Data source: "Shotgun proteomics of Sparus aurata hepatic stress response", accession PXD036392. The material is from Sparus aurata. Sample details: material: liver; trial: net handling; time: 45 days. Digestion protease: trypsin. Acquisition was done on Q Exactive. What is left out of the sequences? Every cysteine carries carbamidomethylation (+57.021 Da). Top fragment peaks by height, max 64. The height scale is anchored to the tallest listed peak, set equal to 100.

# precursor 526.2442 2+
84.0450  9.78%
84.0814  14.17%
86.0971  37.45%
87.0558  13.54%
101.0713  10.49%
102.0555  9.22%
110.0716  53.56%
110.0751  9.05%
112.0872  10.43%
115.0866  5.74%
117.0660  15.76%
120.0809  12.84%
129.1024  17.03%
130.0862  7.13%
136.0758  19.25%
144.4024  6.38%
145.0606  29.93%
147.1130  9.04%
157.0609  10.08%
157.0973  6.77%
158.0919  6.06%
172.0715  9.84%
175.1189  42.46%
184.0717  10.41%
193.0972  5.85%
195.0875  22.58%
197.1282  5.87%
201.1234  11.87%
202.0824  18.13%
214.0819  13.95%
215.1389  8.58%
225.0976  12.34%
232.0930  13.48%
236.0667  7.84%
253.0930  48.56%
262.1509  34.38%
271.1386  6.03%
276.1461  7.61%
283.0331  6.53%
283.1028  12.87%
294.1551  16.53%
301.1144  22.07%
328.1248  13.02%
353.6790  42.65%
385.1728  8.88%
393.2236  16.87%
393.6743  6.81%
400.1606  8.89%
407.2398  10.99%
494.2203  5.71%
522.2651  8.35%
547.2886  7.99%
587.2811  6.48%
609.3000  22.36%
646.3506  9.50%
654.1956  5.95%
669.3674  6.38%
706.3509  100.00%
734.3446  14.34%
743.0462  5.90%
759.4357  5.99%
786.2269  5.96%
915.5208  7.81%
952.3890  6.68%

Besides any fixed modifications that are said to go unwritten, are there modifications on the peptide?
Modifications to report: none.

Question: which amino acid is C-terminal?
It is arginine (R).

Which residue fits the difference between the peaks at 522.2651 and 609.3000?
The spacing of 87.0349 matches serine (S), whose residue mass is 87.0320.

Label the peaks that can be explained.
175.1189 is y1; 393.2236 is y3; 522.2651 is y4; 609.3000 is y5; 706.3509 is y6; 353.6790 is y6^2; 145.0606 is b2; 232.0930 is b3; 158.0919 is y1-NH3; 214.0819 is b3-H2O; 328.1248 is b4-H2O; 117.0660 is a2; 385.1728 is internal PSEA; 84.0450 is E-H2O immonium; 87.0558 is N immonium; 102.0555 is E immonium; 112.0872 is R-NH3 immonium; 120.0809 is F immonium

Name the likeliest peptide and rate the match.
SGSNPSEAFR
How sure: confident

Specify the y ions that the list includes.
y1, y3, y4, y5 and y6.